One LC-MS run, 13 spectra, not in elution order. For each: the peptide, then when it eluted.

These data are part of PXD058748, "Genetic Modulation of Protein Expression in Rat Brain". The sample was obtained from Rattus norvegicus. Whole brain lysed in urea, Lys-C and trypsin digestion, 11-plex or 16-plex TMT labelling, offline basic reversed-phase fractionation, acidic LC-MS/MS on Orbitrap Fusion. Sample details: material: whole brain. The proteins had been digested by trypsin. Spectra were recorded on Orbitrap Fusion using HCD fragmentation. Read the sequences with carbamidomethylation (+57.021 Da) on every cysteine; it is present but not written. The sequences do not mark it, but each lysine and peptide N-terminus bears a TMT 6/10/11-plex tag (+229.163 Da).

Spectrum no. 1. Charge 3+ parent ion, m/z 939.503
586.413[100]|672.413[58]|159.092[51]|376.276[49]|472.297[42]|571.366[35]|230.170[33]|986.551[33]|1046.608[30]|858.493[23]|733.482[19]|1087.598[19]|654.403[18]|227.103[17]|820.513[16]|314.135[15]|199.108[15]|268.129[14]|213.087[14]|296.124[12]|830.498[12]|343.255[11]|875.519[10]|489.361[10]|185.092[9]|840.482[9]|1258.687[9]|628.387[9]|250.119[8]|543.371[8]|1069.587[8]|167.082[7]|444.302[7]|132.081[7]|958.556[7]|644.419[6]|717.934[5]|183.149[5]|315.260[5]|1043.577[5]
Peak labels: y3 = 586.413; b4 = 672.413; imm. W = 159.092; y1 = 376.276; b2 = 472.297; b3 = 571.366; intact tag = 230.170; b6 = 986.551; y7 = 1046.608; b5 = 858.493; y4 = 733.482; b7 = 1087.598; b4-H2O = 654.403; int. PE = 227.103; y5 = 820.513; int. PES = 314.135; int. TP = 199.108; int. PD = 213.087; int. PES-H2O = 296.124; a5 = 830.498; b1 = 343.255; y2 = 489.361; int. PS = 185.092; b5-H2O = 840.482; y9 = 1258.687; a3 = 543.371; b7-H2O = 1069.587; int. PS-H2O = 167.082; a2 = 444.302; a6 = 958.556; a4 = 644.419; a1 = 315.260
Leading candidate: LEVTWQTPSTWPDPESFPLK
Conf.: high, 99%
RT (min): 62.4

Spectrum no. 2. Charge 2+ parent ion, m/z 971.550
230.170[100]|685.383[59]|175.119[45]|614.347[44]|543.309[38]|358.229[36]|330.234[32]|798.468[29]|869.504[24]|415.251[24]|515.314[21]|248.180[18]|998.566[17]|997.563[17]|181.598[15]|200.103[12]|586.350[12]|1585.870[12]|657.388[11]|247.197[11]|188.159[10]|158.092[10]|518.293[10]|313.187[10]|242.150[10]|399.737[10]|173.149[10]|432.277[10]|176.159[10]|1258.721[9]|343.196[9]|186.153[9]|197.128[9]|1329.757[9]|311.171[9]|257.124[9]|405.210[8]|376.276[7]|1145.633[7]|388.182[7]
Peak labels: intact tag = 230.170; b5 = 685.383; y1 = 175.119; b4 = 614.347; b3 = 543.309; b1 = 358.229; a1 = 330.234; b6 = 798.468; b7 = 869.504; b2 = 415.251; a3 = 515.314; b8 iso1 = 998.566; b8 = 997.563; int. QA = 200.103; a4 = 586.350; a5 = 657.388; y1-NH3 = 158.092; y4 = 518.293; int. LAQ = 313.187; int. QL = 242.150; int. GQA = 257.124; y3 = 405.210; y3-NH3 = 388.182
Leading candidate: QGQAALAQLQSVLTER
Conf.: high, 99%
RT (min): 51.3

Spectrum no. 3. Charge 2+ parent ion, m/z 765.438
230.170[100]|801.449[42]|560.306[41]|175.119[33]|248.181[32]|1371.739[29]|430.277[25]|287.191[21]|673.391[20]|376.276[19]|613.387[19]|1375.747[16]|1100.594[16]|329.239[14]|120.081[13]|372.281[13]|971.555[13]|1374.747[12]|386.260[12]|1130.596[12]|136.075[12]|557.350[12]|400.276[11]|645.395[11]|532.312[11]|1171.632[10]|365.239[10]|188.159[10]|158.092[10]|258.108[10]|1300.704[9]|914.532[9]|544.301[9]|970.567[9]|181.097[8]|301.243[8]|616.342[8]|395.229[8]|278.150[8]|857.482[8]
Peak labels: intact tag = 230.170; b5 = 801.449; b3 = 560.306; y1 = 175.119; y4 = 430.277; b1 = 287.191; b4 = 673.391; b8 = 1100.594; a2 = 372.281; b7 = 971.555; y10 = 1130.596; b2 = 400.276; a4 = 645.395; a3 = 532.312; b9 = 1171.632; y1-NH3 = 158.092; int. GEA = 258.108; b6 = 914.532; y9 = 970.567; y6 = 616.342; y8 = 857.482
Leading candidate: GLCLQLGEALAR
Conf.: high, 99%
RT (min): 45.5

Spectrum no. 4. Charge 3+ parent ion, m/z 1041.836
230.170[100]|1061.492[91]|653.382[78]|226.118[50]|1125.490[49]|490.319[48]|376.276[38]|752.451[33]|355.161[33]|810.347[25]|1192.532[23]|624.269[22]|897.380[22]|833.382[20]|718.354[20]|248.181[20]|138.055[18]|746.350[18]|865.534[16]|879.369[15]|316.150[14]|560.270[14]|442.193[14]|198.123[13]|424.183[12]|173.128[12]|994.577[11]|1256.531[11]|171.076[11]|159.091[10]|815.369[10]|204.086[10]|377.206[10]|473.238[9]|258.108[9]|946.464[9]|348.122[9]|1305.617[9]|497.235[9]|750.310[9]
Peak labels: intact tag = 230.170; b7-CH4SO = 1061.492; y3 = 653.382; int. PQ = 226.118; b7 = 1125.490; y2 = 490.319; y1 = 376.276; y4 = 752.451; int. PQE = 355.161; b4 = 810.347; b8-CH4SO = 1192.532; b3 = 624.269; b5 = 897.380; b5-CH4SO = 833.382; b4-CH4SO = 746.350; y5 = 865.534; b5-H2O = 879.369; int. SLD = 316.150; b3-CH4SO = 560.270; int. PQES = 442.193; int. PQ-CO = 198.123; y6 = 994.577; b8 = 1256.531; imm. W = 159.091; b1 = 377.206; b2-CH4SO = 473.238; int. QE = 258.108; b6-CH4SO = 946.464; int. ESM = 348.122; b9-CH4SO = 1305.617
Leading candidate: M(ox)CSWSLDMLSTPQESMELVYNK
Conf.: high, 99%
RT (min): 61.9

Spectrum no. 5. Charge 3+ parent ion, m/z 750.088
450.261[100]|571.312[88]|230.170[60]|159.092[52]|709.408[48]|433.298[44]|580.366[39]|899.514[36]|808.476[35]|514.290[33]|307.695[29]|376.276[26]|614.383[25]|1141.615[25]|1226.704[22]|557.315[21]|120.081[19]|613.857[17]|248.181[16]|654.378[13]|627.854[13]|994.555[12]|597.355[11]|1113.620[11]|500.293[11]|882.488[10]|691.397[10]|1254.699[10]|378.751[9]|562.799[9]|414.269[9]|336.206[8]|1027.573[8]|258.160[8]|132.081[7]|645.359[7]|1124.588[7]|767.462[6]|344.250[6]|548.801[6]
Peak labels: b6^2+ = 450.261; b8^2+ = 571.312; intact tag = 230.170; imm. W = 159.092; y4 = 709.408; y2 = 433.298; y3 = 580.366; b6 = 899.514; y5 = 808.476; b7^2+ = 514.290; b3^2+ = 307.695; y1 = 376.276; b3 = 614.383; b8 = 1141.615; a9 = 1226.704; imm. F = 120.081; b4-NH3 = 654.378; b9^2+ = 627.854; y6 = 994.555; b3-NH3 = 597.355; a8 = 1113.620; b6-NH3 = 882.488; y4-H2O = 691.397; b9 = 1254.699; b8-NH3^2+ = 562.799; b4^2+ = 336.206; b7 = 1027.573; b8-NH3 = 1124.588; b5-NH3 = 767.462
Leading candidate: RLDGIDQNLWVEFGK
Conf.: high, 99%
RT (min): 51.7

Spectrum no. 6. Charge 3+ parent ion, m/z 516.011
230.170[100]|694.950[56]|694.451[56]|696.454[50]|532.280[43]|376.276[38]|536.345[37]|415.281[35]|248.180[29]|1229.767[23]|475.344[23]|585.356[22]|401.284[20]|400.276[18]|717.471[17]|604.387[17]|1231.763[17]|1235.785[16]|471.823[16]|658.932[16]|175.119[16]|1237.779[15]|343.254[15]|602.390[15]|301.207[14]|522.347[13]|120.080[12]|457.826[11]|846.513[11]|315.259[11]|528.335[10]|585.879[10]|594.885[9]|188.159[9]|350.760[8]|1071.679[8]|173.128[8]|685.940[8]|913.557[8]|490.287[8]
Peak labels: intact tag = 230.170; y1 = 376.276; b5^2+ = 536.345; b3^2+ = 415.281; y2 = 475.344; y4 = 717.471; y3 = 604.387; b4^2+ = 471.823; b1 = 343.254; y6^2+ = 602.390; y5 = 846.513; a1 = 315.259; b6^2+ = 585.879; b2^2+ = 350.760; b5 = 1071.679
Leading candidate: LKELEVK
Conf.: fairly high, 90%
Alternative assignments: LKEIEVK - very low, 5%
Leucine and isoleucine cannot be told apart here.
RT (min): 30.8

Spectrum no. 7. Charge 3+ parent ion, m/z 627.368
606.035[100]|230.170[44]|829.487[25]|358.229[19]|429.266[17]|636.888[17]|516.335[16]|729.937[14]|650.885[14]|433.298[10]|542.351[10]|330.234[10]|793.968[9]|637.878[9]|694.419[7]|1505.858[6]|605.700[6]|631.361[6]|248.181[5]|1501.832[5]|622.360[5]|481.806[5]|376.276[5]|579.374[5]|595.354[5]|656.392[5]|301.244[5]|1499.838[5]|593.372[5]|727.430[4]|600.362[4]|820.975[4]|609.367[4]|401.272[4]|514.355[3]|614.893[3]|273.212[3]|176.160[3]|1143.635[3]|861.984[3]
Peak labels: precursor-CH4SO^3+ = 606.035; intact tag = 230.170; b1 = 358.229; b2 = 429.266; y3-CH4SO = 516.335; b9^2+ = 650.885; y2 = 433.298; b3 = 542.351; a1 = 330.234; y4-CH4SO = 631.361; y1 = 376.276; b5 = 656.392; b8^2+ = 593.372; b6 = 727.430; a2 = 401.272; a3 = 514.355
Leading candidate: QALGGATKDM(ox)GK
Conf.: high, 99%
RT (min): 17.2

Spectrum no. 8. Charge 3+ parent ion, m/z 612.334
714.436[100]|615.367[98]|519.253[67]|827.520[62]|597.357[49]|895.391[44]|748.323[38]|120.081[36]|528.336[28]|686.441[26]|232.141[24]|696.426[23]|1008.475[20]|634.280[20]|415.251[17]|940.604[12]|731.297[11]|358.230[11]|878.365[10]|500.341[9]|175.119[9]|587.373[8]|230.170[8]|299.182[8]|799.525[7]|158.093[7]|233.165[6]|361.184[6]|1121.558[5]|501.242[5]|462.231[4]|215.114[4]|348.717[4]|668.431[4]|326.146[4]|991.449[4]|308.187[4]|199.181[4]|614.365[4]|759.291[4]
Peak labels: b5 = 714.436; b4 = 615.367; y5 = 519.253; b6 = 827.520; b4-H2O = 597.357; y8 = 895.391; y7 = 748.323; imm. F = 120.081; b3 = 528.336; a5 = 686.441; y2 = 232.141; b5-H2O = 696.426; y9 = 1008.475; y6 = 634.280; b2 = 415.251; b7 = 940.604; y7-NH3 = 731.297; b1 = 358.230; y8-NH3 = 878.365; a3 = 500.341; y1 = 175.119; a4 = 587.373; intact tag = 230.170; a6 = 799.525; y1-NH3 = 158.093; y3 = 361.184; y10 = 1121.558; y5-H2O = 501.242; y4 = 462.231; y2-NH3 = 215.114; y9-NH3 = 991.449
Leading candidate: QGLSVLLFNDGTEGR
Conf.: high, 99%
RT (min): 48.9

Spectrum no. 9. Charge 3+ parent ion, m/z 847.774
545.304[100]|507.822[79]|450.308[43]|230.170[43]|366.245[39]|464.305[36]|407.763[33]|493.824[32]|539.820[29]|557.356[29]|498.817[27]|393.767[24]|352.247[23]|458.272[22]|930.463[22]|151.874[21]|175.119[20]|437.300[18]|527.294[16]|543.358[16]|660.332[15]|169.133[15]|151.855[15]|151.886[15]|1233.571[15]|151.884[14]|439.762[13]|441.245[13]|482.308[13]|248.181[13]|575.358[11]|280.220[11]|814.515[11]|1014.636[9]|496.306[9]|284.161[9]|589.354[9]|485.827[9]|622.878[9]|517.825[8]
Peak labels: y5 = 545.304; intact tag = 230.170; b3^2+ = 366.245; b6^2+ = 539.820; y4 = 458.272; y9 = 930.463; y1 = 175.119; y5-H2O = 527.294; y6 = 660.332; y12 = 1233.571; b4^2+ = 439.762; y4-NH3 = 441.245; b4-CH4SO = 814.515; b6-CH4SO = 1014.636; b5^2+ = 496.306; int. SPV = 284.161; b7^2+ = 589.354
Leading candidate: KGSM(ox)ISVMSSEGNVDSPVSR
Conf.: high, 99%
RT (min): 27.8

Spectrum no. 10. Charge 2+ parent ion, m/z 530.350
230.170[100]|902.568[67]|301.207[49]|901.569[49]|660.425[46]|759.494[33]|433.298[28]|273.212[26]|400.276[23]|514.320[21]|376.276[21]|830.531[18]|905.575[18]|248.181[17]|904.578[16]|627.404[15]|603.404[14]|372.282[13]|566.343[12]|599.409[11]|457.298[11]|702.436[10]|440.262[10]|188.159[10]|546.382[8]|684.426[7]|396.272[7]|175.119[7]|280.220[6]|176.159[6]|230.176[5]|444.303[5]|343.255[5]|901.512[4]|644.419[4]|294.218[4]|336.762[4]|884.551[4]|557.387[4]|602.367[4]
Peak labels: intact tag = 230.170; b1 = 301.207; y5 = 660.425; y6 = 759.494; y2 = 433.298; a1 = 273.212; b2 = 400.276; b4 = 514.320; y1 = 376.276; b5 = 627.404; y4 = 603.404; a2 = 372.282; a5 = 599.409; b3 = 457.298; y3 = 546.382; b6 = 684.426
Leading candidate: AVGGLGK
Conf.: high, 99%
RT (min): 21.4

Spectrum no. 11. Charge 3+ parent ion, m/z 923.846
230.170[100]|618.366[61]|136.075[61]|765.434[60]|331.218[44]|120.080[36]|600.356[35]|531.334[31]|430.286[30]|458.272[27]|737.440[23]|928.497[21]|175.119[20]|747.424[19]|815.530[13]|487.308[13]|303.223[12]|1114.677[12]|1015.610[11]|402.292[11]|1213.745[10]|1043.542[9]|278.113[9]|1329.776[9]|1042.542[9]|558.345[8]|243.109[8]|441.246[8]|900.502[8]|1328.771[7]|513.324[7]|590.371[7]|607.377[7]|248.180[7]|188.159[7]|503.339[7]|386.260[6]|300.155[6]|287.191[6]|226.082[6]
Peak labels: intact tag = 230.170; b4 = 618.366; imm. Y = 136.075; b5 = 765.434; b1 = 331.218; imm. F = 120.080; b4-H2O = 600.356; b3 = 531.334; b2 = 430.286; y4 = 458.272; a5 = 737.440; b6 = 928.497; y1 = 175.119; b5-H2O = 747.424; y5 = 815.530; int. EK = 487.308; a1 = 303.223; y8 = 1114.677; y7 = 1015.610; a2 = 402.292; y9 = 1213.745; b7 iso1 = 1043.542; int. YN = 278.113; y10 iso1 = 1329.776; b7 = 1042.542; int. AEK = 558.345; int. NQ = 243.109; y4-NH3 = 441.246; a6 = 900.502; y10 = 1328.771; b3-H2O = 513.324; a4 = 590.371; y9^2+ = 607.377; a3 = 503.339; int. AID = 300.155
Leading candidate: TVTSFYNQSAIDVVAEKPSVR
Conf.: high, 99%
RT (min): 43.8

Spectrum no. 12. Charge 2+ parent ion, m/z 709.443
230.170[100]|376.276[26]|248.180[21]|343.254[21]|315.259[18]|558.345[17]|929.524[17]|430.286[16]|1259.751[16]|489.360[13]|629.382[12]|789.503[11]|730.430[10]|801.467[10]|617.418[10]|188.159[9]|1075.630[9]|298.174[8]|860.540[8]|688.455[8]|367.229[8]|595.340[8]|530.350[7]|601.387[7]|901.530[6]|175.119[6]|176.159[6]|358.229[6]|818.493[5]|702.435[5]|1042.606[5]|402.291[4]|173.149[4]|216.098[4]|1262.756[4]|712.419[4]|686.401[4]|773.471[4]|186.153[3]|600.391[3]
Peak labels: intact tag = 230.170; y1 = 376.276; b1 = 343.254; a1 = 315.259; b3 = 558.345; b7 = 929.524; b2 = 430.286; y2 = 489.360; b4 = 629.382; y5 = 789.503; b5 = 730.430; b6 = 801.467; y3 = 617.418; y8 = 1075.630; y6 = 860.540; y4 = 688.455; a3 = 530.350; a4 = 601.387; a7 = 901.530; a5 = 702.435; b8 = 1042.606; a2 = 402.291; int. SQ = 216.098; b5-H2O = 712.419; a6 = 773.471; y3-NH3 = 600.391
Leading candidate: ISQATAQIK
Conf.: high, 99%
RT (min): 25.5

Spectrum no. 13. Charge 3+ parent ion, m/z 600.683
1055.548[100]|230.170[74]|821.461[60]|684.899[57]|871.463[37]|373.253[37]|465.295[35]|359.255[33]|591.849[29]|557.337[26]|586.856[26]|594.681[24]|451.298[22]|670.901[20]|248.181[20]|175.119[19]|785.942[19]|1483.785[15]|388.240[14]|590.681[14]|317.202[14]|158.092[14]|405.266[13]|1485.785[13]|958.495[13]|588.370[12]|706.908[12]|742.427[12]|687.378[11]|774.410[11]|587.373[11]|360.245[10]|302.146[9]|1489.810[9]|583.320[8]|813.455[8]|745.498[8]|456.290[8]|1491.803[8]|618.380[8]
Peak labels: y11 = 1055.548; intact tag = 230.170; b10^2+ = 684.899; y9 = 871.463; b3^2+ = 373.253; b5^2+ = 465.295; b8-H2O^2+ = 591.849; b7^2+ = 557.337; precursor-H2O^3+ = 594.681; y1 = 175.119; b2 = 388.240; b1 = 317.202; y1-NH3 = 158.092; y10 = 958.495; y12^2+ = 706.908; y13^2+ = 742.427; y7 = 687.378; y8 = 774.410; a2 = 360.245; y3-NH3 = 302.146; y6-NH3 = 583.320; b3 = 745.498; b5-H2O^2+ = 456.290
Leading candidate: SAKPSPSSPALGSR
Conf.: high, 99%
RT (min): 16.5